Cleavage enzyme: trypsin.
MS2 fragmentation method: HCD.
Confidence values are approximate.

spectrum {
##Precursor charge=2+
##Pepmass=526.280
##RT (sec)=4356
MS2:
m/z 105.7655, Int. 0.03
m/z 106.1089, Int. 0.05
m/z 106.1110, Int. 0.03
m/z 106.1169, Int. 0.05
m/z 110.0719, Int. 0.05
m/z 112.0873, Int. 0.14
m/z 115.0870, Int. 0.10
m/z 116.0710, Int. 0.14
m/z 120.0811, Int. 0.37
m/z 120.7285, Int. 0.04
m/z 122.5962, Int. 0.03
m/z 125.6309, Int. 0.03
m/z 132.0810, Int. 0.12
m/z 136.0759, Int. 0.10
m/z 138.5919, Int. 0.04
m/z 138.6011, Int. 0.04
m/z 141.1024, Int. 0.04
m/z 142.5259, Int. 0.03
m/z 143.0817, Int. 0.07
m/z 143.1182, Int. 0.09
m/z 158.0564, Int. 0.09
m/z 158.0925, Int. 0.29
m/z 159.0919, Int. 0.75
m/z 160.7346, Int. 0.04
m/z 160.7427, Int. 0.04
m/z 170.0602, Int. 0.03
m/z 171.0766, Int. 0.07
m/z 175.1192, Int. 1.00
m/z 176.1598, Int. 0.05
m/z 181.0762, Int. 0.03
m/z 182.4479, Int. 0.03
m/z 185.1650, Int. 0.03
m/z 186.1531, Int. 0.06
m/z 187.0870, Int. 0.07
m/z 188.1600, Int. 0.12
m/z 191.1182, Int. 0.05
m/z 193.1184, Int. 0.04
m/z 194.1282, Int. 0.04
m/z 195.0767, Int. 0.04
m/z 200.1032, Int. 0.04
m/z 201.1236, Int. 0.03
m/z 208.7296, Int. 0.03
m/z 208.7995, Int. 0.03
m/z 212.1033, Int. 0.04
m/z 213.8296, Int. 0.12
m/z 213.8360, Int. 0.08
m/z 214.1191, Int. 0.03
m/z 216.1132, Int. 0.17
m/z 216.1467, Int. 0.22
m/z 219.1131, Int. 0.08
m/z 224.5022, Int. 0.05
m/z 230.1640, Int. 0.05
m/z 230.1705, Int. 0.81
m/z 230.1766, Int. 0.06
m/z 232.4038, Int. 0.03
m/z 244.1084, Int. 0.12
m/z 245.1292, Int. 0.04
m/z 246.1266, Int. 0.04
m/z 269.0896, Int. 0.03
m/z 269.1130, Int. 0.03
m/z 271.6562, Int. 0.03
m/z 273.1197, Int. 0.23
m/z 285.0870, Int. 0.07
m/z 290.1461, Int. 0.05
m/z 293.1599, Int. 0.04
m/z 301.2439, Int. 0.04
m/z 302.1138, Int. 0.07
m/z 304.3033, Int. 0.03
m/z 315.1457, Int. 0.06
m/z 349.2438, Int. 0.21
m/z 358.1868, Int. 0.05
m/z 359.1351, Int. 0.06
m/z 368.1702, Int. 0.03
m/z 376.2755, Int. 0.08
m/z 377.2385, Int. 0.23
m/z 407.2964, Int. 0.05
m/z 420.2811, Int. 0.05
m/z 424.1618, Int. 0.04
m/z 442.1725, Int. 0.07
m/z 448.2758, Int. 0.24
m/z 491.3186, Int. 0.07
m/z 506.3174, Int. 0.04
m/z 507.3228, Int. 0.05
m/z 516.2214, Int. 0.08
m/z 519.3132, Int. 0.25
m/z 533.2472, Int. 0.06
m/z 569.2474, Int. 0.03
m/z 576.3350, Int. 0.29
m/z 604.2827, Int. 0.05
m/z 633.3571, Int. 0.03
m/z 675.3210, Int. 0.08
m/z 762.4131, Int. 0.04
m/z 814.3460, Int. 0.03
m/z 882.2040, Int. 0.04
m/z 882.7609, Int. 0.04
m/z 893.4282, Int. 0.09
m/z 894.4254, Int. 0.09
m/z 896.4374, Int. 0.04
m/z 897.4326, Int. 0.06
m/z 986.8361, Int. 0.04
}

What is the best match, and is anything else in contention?
#1 [+229.1629]-FAAGWDR [confident]

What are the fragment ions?
112.0873 -> imm R-NH3, 115.0870 -> int. AA-CO, 120.0811 -> imm F, 143.0817 -> int. AA, 158.0925 -> y(1)-NH3, 159.0919 -> imm W, 175.1192 -> y(1), 200.1032 -> int. AAG, 216.1132 -> int. GW-CO, 230.1705 -> tag ion, 244.1084 -> int. GW, 273.1197 -> y(2)-NH3, 290.1461 -> y(2), 302.1138 -> int. WD, 315.1457 -> int. AGW, 349.2438 -> a(1), 359.1351 -> int. GWD, 377.2385 -> b(1), 420.2811 -> a(2), 448.2758 -> b(2), 491.3186 -> a(3), 516.2214 -> y(4)-NH3, 519.3132 -> b(3), 533.2472 -> y(4), 576.3350 -> b(4), 604.2827 -> y(5), 675.3210 -> y(6), 762.4131 -> b(5)

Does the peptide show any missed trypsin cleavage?
No.

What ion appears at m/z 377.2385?
At m/z 377.2385: b(1), corresponding to the first residue (F), charge 1+.

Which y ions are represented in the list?
y1, y2, y4, y5 and y6.

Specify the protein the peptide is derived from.
Molybdenum cofactor synthesis protein cinnamon (cin, P39205), residues 504 to 510 (shared; other genes: 1).